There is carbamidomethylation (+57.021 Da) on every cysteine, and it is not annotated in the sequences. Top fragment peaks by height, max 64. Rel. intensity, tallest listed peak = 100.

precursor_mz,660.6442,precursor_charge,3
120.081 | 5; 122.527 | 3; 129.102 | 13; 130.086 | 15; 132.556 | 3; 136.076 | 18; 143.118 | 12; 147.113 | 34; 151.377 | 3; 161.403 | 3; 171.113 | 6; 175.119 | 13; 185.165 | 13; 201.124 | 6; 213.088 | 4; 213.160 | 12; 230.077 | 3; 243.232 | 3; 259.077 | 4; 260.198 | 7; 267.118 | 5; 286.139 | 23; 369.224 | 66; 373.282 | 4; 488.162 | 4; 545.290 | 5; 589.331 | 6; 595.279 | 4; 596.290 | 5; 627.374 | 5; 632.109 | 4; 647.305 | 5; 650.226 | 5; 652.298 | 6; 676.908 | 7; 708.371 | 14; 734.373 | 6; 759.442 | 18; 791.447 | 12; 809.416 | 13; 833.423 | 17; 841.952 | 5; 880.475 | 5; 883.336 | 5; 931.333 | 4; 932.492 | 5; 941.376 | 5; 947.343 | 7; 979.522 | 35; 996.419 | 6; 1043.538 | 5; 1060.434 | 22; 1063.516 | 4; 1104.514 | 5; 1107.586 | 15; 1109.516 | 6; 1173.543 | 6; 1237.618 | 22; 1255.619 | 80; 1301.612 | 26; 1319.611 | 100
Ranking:
1. GIDIPDCNYVVSYDPPR, 90%
PTMs: only the fixed ones
Formula: C87H130N22O29S
Calculated mass: 1978.9095 Da
Matched intensity: 22%
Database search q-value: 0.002
From protein: ATP-dependent RNA helicase (LOC113496661, A0A7E5VTV9)
Taxon: Trichoplusia ni
Order not shown by the fragments: G1-I2, I4-Y9, V11-D14
Assigned peaks:
120.081 | 5 [none]; 122.527 | 3 [none]; 129.102 | 13 [none]; 130.086 | 15 [none]; 132.556 | 3 [none]; 136.076 | 18 [imm(Y)]; 143.118 | 12 [a(2)]; 147.113 | 34 [none]; 151.377 | 3 [none]; 161.403 | 3 [none]; 171.113 | 6 [b(2)]; 175.119 | 13 [y(1)]; 185.165 | 13 [none]; 201.124 | 6 [none]; 213.088 | 4 [none]; 213.160 | 12 [none]; 230.077 | 3 [none]; 243.232 | 3 [none]; 259.077 | 4 [none]; 260.198 | 7 [none]; 267.118 | 5 [none]; 286.139 | 23 [b(3)]; 369.224 | 66 [y(3)]; 373.282 | 4 [none]; 488.162 | 4 [none]; 545.290 | 5 [none]; 589.331 | 6 [none]; 595.279 | 4 [none]; 596.290 | 5 [y(10)-H2O 2+]; 627.374 | 5 [none]; 632.109 | 4 [none]; 647.305 | 5 [none]; 650.226 | 5 [int. PDCNY]; 652.298 | 6 [none]; 676.908 | 7 [none]; 708.371 | 14 [none]; 734.373 | 6 [none]; 759.442 | 18 [none]; 791.447 | 12 [none]; 809.416 | 13 [none]; 833.423 | 17 [y(7)]; 841.952 | 5 [none]; 880.475 | 5 [none]; 883.336 | 5 [none]; 931.333 | 4 [none]; 932.492 | 5 [y(8)]; 941.376 | 5 [none]; 947.343 | 7 [none]; 979.522 | 35 [none]; 996.419 | 6 [none]; 1043.538 | 5 [none]; 1060.434 | 22 [none]; 1063.516 | 4 [none]; 1104.514 | 5 [none]; 1107.586 | 15 [none]; 1109.516 | 6 [none]; 1173.543 | 6 [none]; 1237.618 | 22 [none]; 1255.619 | 80 [none]; 1301.612 | 26 [none]; 1319.611 | 100 [none]

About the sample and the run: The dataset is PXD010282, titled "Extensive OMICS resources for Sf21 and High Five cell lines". The study's record names Spodoptera frugiperda and Trichoplusia ni. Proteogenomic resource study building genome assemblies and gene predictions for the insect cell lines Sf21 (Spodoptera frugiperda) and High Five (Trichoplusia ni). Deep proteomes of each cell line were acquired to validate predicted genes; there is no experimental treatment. Sample details: strain: High Five; material: cells; extract: tryptic peptides, high pH reversed-phase prefractionated; method: MaxQuant Andromeda peak list, HCD FTMS. Protease: trypsin. Charge deconvolution was applied to those fragments whose charge was readable.